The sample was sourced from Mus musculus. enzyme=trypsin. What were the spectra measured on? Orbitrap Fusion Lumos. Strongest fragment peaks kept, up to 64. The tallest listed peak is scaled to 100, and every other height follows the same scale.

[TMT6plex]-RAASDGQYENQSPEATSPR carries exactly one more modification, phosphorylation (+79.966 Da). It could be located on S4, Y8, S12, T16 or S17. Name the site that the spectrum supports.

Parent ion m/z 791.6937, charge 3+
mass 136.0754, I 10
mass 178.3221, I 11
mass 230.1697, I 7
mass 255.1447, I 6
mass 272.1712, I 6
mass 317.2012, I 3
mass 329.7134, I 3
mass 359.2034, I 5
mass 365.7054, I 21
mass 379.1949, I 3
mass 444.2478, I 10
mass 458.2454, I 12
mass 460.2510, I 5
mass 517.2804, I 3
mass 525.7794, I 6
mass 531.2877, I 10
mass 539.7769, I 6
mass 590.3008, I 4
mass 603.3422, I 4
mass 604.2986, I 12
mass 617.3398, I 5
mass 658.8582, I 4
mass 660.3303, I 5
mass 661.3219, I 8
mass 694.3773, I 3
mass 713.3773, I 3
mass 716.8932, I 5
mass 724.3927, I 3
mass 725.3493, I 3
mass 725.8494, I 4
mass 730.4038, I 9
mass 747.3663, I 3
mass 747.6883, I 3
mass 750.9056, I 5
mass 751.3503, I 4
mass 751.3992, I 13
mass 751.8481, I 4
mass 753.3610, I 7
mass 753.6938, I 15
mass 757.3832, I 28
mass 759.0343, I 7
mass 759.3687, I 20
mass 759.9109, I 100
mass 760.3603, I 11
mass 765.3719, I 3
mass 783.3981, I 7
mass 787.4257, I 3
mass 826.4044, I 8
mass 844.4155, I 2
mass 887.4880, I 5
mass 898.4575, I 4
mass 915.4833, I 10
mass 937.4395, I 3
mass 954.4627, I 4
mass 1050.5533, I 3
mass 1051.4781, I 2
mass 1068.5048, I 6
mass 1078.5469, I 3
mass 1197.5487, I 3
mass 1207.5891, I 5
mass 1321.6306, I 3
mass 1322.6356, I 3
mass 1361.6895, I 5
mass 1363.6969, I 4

It sits on S12: [TMT6plex]-RAASDGQYENQS[Phospho]PEATSPR. ion(s): b8++ at 539.7769, b9++ at 604.2986 and b10++ at 661.3219 | fits: S12 | does not fit: Y8. The signal assigned to y4 at 460.2510, y5 at 531.2877 and y7 at 757.3832 is compatible with S12 and not with T16. Evidence: y3 at 359.2034, y5 at 531.2877 and y7 at 757.3832. Fits S12. Does not fit S17.

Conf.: 99%
What each peak is: imm Y (136.0754) | whole tag (230.1697) | y2-NH3 (255.1447) | y2 (272.1712) | y3 (359.2034) | b5++ (365.7054) | y7++ (379.1949) | b7++ (458.2454) | y4 (460.2510) | y5 (531.2877) | b8++ (539.7769) | b9++ (604.2986) | y6 (660.3303) | b10++ (661.3219) | b5-NH3 (713.3773) | b11++ (725.3493) | b11++ M+1 (725.8494) | b5 (730.4038) | y7 (757.3832) | precursor-H3PO4+++ (759.0343) | b6 (787.4257) | y8-H3PO4 (826.4044) | a7 (887.4880) | b7-NH3 (898.4575) | b7 (915.4833) | y9-H3PO4 (954.4627) | a8 (1050.5533) | y10-H3PO4 (1068.5048) | b8 (1078.5469) | y11-H3PO4 (1197.5487) | b9 (1207.5891) | b10 (1321.6306) | b10 M+1 (1322.6356)